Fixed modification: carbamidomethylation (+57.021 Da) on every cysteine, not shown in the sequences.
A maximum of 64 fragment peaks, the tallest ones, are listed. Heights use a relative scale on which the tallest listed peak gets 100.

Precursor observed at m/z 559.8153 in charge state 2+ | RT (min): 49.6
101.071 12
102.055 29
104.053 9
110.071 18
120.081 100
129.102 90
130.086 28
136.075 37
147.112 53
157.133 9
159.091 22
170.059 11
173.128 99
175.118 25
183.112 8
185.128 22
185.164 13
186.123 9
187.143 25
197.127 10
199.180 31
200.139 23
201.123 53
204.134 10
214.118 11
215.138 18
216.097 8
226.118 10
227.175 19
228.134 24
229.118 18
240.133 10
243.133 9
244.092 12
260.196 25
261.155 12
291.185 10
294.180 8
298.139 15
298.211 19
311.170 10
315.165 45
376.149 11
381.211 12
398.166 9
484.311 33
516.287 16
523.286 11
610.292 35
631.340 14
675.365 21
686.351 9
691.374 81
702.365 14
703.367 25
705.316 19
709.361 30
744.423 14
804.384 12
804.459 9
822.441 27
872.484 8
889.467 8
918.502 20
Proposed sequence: SLNLPAAASFK
Probability: 99%
PTMs: none | Chemical formula: C51H83N13O15 | Theoretical neutral mass: 1117.6132 Da | Explained intensity: 45% | Bonds covered: 7 of 10 | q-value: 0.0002 | Measured neutral mass: 1117.616 Da
Matched peaks: immonium F (120.081) | y1-H2O+ (129.102) | y1-NH3+ (130.086) | y1+ (147.112) | a2+ (173.128) | b2-H2O+ (183.112) | b2+ (201.123) | internal AAA (214.118) | internal PAA (240.133) | y2+ (294.180) | b3-NH3+ (298.139) | internal PAAA (311.170) | b3+ (315.165) | y3+ (381.211) | y5+ (523.286) | y7+ (691.374) | y8+ (804.459) | y9+ (918.502)

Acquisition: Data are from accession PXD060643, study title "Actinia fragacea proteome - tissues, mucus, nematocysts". The sample under study is from Actinia fragacea. The sample: material: nematocysts; extract: SDT buffer protein extract, trypsin digest. Cleavage enzyme: trypsin. The measurements were made on Q Exactive HF.